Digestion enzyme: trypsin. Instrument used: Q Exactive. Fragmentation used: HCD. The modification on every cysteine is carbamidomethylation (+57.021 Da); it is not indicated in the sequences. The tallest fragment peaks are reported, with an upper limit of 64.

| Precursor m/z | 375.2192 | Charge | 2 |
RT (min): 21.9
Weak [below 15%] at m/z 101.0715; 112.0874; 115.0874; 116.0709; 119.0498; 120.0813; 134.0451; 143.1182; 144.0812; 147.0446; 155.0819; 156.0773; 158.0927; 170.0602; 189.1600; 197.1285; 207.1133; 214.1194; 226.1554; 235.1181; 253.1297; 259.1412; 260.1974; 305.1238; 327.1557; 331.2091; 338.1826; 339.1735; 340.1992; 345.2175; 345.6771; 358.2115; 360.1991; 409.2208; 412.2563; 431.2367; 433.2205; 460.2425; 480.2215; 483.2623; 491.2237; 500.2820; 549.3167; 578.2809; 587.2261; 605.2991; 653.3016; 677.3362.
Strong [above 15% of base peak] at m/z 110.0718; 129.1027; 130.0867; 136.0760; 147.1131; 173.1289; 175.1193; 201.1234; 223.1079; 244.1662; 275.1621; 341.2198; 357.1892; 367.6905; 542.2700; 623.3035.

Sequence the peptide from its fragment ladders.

Neutral precursor mass: 748.424 Da, from m/z 375.2192 at charge 2+.

y series, C-terminal end first, starting from the mass of water plus a proton (19.018):
y1 147.1131: +128.0953 = K
y2 244.1662: +97.0531 = P
y3 341.2198: +97.0536 = P
y4 412.2563: +71.0365 = A
y5 549.3167: +137.0604 = H
MH+ - last y ion: 200.11 = a gap that could be L/I + S, or T + V

b series (read from the N-terminus; start 1.007, a proton):
b2 201.1234: +200.1161 = a gap that could be L/I + S, or T + V
b3 338.1826: +137.0592 = H
b4 409.2208: +71.0382 = A
Step from the final b ion to the whole peptide (MH+ - H2O): 322.20 = a gap, left open

Sequence with mass gaps: {200.1161}HAPPK.

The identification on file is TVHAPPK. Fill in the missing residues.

200.1161 = TV (calculated 200.116)
Peptide mass: 748.423 Da (calculated).

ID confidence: 0.98
Fragment assignments: y1-H2O = 129.1027; y1 = 147.1131; y2 = 244.1662; a2 = 173.1289; immonium H = 110.0718; y3 = 341.2198; y1-NH3 = 130.0867; y5++ = 275.1621; b2 = 201.1234; y2-H2O = 226.1554; b3 = 338.1826; y4 = 412.2563; b4 = 409.2208; y5 = 549.3167